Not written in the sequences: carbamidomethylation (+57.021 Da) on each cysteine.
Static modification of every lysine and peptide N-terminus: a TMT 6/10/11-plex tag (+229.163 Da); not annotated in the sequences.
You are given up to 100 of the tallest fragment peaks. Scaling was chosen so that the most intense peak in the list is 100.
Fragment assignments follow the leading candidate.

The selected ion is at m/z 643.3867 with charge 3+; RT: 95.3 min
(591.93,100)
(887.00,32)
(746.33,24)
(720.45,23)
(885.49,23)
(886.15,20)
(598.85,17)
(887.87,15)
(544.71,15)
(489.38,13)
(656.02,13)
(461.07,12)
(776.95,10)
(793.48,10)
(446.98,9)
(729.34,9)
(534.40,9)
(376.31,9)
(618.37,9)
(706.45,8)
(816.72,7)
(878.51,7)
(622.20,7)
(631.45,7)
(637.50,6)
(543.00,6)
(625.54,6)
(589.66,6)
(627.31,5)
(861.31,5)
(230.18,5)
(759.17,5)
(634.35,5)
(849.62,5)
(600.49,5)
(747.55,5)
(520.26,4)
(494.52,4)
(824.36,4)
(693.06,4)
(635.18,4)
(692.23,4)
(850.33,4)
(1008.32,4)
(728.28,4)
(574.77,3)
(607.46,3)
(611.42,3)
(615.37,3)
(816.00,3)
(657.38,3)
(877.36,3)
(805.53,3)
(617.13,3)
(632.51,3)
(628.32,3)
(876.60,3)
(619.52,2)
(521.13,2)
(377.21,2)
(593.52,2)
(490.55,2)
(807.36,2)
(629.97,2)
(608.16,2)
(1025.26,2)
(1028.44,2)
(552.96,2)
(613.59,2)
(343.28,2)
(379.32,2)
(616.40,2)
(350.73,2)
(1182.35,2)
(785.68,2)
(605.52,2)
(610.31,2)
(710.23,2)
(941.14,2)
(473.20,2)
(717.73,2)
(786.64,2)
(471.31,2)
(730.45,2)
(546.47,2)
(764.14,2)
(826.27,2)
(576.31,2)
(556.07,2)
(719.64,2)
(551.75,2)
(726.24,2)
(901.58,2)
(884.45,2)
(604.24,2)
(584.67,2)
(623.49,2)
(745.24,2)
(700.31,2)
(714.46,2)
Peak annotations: 343.28 (b1); 376.31 (y1); 377.21 (y1 13C); 461.07 (b4++); 489.38 (y2); 490.55 (y2 13C); 534.40 (b5++); 591.93 (b6++); 618.37 (y3); 619.52 (y3 13C); 656.02 (b7++); 720.45 (b8++); 729.34 (y4-NH3 or a3); 746.33 (y4); 776.95 (b9++); 793.48 (y9++)
Proposed peptides:
#1 IKGYFDQELK | 99%
Precursor error: -0.2 ppm
Bonds covered: 7 of 9
Organism: Homo sapiens
Order taken from the database: K2-Y4

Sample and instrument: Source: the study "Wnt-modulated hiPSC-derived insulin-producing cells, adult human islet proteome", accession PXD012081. Sample source (organism): Homo sapiens. Sample details: run type: fraction series; material: hiPSC-derived pancreatic endocrine cells and adult pancreatic islets (mixed in TMT pool); extract: basic pH reversed-phase peptide fraction. Digested with trypsin. The mass spectrometer used was Orbitrap Fusion, with CID as the fragmentation method. MS2 resolution: low (0.5 m/z tolerance).